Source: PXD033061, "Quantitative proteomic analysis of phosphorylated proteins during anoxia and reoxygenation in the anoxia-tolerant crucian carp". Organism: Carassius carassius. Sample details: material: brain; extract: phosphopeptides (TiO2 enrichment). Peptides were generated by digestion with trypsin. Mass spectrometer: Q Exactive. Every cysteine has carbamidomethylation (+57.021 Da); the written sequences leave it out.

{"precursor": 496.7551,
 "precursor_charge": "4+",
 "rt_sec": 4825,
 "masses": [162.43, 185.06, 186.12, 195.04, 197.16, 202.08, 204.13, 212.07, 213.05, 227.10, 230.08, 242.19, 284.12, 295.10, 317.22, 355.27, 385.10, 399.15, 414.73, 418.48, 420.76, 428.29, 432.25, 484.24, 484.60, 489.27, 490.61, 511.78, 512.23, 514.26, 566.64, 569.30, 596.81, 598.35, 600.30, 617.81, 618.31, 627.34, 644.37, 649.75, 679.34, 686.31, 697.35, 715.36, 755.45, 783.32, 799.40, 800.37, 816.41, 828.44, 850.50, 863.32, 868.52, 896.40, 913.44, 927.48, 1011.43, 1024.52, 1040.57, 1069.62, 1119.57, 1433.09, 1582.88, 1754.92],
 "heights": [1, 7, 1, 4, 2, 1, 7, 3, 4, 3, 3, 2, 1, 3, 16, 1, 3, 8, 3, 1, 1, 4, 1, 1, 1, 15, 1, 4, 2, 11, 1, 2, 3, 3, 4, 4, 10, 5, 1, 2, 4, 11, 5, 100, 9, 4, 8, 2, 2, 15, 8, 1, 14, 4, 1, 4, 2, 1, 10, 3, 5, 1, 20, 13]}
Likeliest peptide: DNGDLREDLKLPEGDLGK
Estimated confidence: 0.99
Not ruled out: none
Monoisotopic mass: 1982.9909 Da
Intensity explained: 66%
Cleavages seen: 12 of 17
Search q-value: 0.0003
Protein match: Eukaryotic translation initiation factor 5A (LOC113045927, A0A6P6JS15)
Location: 105-122
Assignments:
- 715.36: y7
- 1582.88: y14
- 317.22: y3
- 828.44: y8
- 489.27: y5
- 1754.92: y16
- 514.26: int. DLRE
- 618.31: y6
- 399.15: int. PEGD
- 204.13: y2
- 697.35: y7-H2O
- 213.05: b2-NH3
- 783.32: b7-NH3
- 600.30: y6-H2O
- 230.08: b2
- 414.73: y8 2+
- 1069.62: y10
- 212.07: b2-H2O
- 227.10: int. PE
- 385.10: b4-NH3
- 1011.43: b9-NH3
- 242.19: int. LK
- 202.08: a2
- 432.25: y4
- 355.27: int. LKL
- 490.61: y13 3+
- 566.64: y15 3+
- 186.12: y2-H2O
- 284.12: int. PEG